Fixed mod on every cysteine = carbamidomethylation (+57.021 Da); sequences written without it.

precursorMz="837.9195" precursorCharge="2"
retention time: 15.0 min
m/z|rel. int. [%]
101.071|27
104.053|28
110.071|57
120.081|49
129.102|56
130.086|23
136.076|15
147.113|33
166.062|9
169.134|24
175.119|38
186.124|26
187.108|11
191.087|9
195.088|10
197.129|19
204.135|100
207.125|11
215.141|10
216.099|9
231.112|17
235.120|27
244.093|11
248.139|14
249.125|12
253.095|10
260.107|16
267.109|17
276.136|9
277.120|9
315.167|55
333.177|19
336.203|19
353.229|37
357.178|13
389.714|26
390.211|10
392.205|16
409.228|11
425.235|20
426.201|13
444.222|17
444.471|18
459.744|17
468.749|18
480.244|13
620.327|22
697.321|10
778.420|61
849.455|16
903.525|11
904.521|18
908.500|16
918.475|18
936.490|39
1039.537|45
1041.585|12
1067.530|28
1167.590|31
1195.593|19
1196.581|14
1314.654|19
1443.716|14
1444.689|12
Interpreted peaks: 147.113 y1 +K, 204.135 y2 +G, 333.177 y3 +E, 480.244 y4 +F, 197.129 b2 +PV, 353.229 b3 +R, 778.420 b7, 389.714 b7²⁺, 849.455 b8 +A, 425.235 b8²⁺, 936.490 b9 +S, 468.749 b9²⁺, 1067.530 b10 +M, 1195.593 b11 +Q, 129.102 y1-H2O, 130.086 y1-NH3, 186.124 y2-H2O, 187.108 y2-NH3, 315.167 y3-H2O, 336.203 b3-NH3, 918.475 b9-H2O, 459.744 b9-H2O²⁺, 169.134 a2, 908.500 a9, 1039.537 a10, 1167.590 a11, 248.139 internal-QF-CO, 249.125 internal-FE-CO, 260.107 internal-MQ, 276.136 internal-QF, 277.120 internal-FE, 426.201 internal-PVND, 101.071 imm. Q, 104.053 imm. M, 120.081 imm. F
Candidate: PVRPVNDASMQFEGK, probability 99%
Mods: none | Elemental formula: C72H115N21O23S | Explained intensity: 67% | Bonds covered: 10 of 14 | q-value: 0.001 | From protein: Desmoplakin SH3 domain-containing protein (CLF_110325, G7YKJ4) | Species: Clonorchis sinensis | Cleavage: one end was not made by the enzyme

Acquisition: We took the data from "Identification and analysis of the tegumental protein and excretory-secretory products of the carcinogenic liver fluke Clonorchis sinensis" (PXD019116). Organisms in this study: Rattus norvegicus and Clonorchis sinensis. Sample conditions: time: adult stage. Protein cleavage by trypsin. Measured on LTQ Orbitrap Elite.